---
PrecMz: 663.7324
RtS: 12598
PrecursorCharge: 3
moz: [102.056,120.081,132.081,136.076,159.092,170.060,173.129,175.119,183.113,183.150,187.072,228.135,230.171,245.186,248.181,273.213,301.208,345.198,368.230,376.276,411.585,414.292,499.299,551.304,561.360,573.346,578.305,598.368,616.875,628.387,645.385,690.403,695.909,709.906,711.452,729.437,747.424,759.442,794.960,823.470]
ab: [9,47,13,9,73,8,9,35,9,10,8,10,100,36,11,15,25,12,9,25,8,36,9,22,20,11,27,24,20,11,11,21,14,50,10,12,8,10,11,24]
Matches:
* (tmt)-ALFEANK(tmt)GEVAGVIL	99%
Modified residues: a TMT 6/10/11-plex tag on the N-terminus and a TMT 6/10/11-plex tag on K7
Formula: C86[13C]8H155N19[15N]2O25
Calculated monoisotopic mass: 1988.1712 Da
Precursor error: +2.1 ppm
Intensity explained: 53%
Cleavages seen: 11 of 14
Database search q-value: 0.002
Termini: one end was not made by the enzyme
Order taken from the database: A5-K7
Annotated peaks: Imm-E 102.056, Imm-F 120.081, int VAG 228.135, tag ion 230.171, y2 245.186, a1 273.213, b1 301.208, b2 414.292, b3 561.360, b7(2+) 616.875, b8(2+) 645.385, b4 690.403, b9(2+) 709.906, b10(2+) 759.442, b11(2+) 794.960, b12(2+) 823.470

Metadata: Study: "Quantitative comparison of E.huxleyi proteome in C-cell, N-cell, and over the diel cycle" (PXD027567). Source species: Emiliania huxleyi. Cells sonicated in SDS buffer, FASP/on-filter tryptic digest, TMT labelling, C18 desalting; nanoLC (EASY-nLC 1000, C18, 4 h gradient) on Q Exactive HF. Enzyme used for proteolysis: trypsin. Fragmentation was carried out by HCD, with Q Exactive HF as the instrument.